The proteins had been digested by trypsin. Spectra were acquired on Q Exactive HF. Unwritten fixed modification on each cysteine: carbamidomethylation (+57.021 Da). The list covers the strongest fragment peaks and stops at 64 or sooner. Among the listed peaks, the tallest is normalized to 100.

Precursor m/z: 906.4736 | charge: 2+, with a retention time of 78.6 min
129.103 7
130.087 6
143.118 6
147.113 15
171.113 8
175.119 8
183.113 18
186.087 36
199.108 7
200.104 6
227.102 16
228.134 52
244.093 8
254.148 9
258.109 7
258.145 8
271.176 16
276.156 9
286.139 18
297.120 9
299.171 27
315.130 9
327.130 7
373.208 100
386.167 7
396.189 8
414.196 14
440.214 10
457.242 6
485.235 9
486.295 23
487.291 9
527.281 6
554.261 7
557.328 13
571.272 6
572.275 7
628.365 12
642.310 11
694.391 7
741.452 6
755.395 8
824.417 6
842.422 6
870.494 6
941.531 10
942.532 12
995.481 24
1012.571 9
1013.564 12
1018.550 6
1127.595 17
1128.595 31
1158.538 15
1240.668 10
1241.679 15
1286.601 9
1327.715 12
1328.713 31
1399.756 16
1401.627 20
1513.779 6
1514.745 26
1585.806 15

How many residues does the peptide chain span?
Peptide length = 19 residues.

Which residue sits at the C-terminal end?
That is lysine (K).

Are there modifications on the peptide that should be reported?
None to report.

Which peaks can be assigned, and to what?
373.208 is y3; 228.134 is b3; 299.171 is b4; 486.295 is y4; 286.139 is internal VAD; 1127.595 is y11; 271.176 is a4; 227.102 is internal PE; 147.113 is y1; 1241.679 is y12 13C; 414.196 is b5; 557.328 is y5; 628.365 is y6; 1327.715 is y13; 942.532 is y9 13C; 1240.668 is y12; 941.531 is y9; 1012.571 is y10; 485.235 is b6; 276.156 is y2; 396.189 is b5-H2O; 171.113 is internal AV; 258.145 is y2-H2O; 572.275 is b7; 258.109 is internal ADA; 199.108 is internal PE-CO; 129.103 is y1-H2O; 554.261 is b7-H2O; 457.242 is a6; 870.494 is y8; 1513.779 is y15; 130.087 is y1-NH3; 741.452 is y7; 143.118 is internal AV-CO

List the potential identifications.
GAVADASLDAAELAALPEK
Confidence in the match: 0.99

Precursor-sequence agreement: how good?
The error is +0.8 ppm, given a calculated m/z of 906.4729.

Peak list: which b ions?
b3, b4, b5, b6 and b7.

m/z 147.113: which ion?
That peak, m/z 147.113, is y1: the last residue (K), charge 1+.

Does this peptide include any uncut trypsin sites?
Zero.